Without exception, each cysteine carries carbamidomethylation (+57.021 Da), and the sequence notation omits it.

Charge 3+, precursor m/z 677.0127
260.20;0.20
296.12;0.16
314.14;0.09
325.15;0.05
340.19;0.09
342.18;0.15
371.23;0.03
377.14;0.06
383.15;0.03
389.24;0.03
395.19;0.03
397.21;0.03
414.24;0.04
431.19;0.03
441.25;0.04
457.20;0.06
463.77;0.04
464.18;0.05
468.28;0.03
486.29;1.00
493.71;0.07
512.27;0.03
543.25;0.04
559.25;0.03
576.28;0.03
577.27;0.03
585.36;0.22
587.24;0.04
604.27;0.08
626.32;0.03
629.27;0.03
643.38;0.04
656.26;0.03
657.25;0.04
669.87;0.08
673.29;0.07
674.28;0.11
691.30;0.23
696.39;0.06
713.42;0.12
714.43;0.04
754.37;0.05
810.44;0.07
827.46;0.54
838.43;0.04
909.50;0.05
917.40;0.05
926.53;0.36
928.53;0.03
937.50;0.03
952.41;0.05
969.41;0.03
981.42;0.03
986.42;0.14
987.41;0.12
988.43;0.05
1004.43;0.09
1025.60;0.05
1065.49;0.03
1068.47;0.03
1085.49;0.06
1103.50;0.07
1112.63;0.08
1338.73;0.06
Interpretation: NLNDFSPESVVNQVPELK
Estimated confidence: 0.99
Other candidates: -
Elemental formula: C89H141N23O31
Matched intensity: 85%
Cleavages seen: 13 of 17
Protein match: Type VI secretion system-associated protein (MXAN_4807, Q1D305)
Species: Myxococcus xanthus
Measured neutral mass: 2028.016 Da
Stretches of unproven order: N1-N3, P7-E8, L17-K18
Annotation: 260.20: y2+, 296.12: SPE-H2O internal, 314.14: SPE internal, 325.15: b3-NH3+, 340.19: PEL internal, 342.18: b3+, 371.23: y3-H2O+, 377.14: NDF internal, 389.24: y3+, 414.24: y7++, 441.25: VVNQ internal, 457.20: b4+, 463.77: y8++, 464.18: NDFS internal, 468.28: y4-H2O+, 486.29: y4+, 512.27: PESVV internal, 576.28: a5+, 585.36: y5+, 587.24: b5-NH3+, 604.27: b5+, 626.32: PESVVN internal, 669.87: y12++, 673.29: b6-H2O+, 674.28: b6-NH3+, 691.30: b6+, 696.39: y6-NH3+, 713.42: y6+, 810.44: y7-NH3+, 827.46: y7+, 909.50: y8-NH3+, 917.40: b8+, 926.53: y8+, 986.42: b9-H2O+, 987.41: b9-NH3+, 1004.43: b9+, 1025.60: y9+, 1085.49: b10-H2O+, 1103.50: b10+, 1112.63: y10+, 1338.73: y12+

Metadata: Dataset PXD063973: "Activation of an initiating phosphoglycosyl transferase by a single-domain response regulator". Organism(s): Myxococcus xanthus DK 1622. Experimental condition: strain: DK1622 background; material: cells. Digested with trypsin. Instrument = Orbitrap Exploris 480; fragmentation = HCD.